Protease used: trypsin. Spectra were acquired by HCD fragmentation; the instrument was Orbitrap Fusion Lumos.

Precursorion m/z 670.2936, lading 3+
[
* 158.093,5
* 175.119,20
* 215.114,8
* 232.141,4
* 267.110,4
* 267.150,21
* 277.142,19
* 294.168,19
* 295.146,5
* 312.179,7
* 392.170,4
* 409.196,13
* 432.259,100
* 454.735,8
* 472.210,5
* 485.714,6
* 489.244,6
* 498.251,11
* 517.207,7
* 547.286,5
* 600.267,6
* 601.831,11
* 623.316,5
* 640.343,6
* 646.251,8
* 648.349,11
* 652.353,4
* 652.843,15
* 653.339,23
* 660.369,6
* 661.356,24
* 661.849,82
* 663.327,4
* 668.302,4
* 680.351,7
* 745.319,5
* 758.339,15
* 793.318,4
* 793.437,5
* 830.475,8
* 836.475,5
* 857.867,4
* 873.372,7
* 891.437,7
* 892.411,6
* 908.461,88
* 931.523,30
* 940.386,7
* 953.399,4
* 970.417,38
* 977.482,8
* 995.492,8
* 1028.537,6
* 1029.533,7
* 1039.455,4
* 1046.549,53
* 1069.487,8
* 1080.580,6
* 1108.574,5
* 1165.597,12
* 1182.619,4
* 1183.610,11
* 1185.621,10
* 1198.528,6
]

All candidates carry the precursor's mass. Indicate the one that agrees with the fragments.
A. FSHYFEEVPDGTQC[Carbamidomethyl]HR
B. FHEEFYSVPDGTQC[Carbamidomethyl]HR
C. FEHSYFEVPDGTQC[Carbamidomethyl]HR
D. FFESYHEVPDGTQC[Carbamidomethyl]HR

D
Series b and y, matched ions: 12 for A, 11 for B, 12 for C and 15 for D.

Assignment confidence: 0.99
Assignments:
| m/z | ion |
|---|---|
| 175.119 | y1 |
| 312.179 | y2 |
| 472.210 | y3 |
| 600.267 | y4 |
| 758.339 | y6 |
| 873.372 | y7 |
| 970.417 | y8 |
| 485.714 | y8++ |
| 1069.487 | y9 |
| 1198.528 | y10 |
| 668.302 | y11++ |
| 857.867 | y14++ |
| 295.146 | b2 |
| 940.386 | b7 |
| 1039.455 | b8 |
| 158.093 | y1-NH3 |
| 294.168 | y2-H2O |
| 953.399 | y8-NH3 |
| 267.150 | a2 |
| 517.207 | int(ESYH) |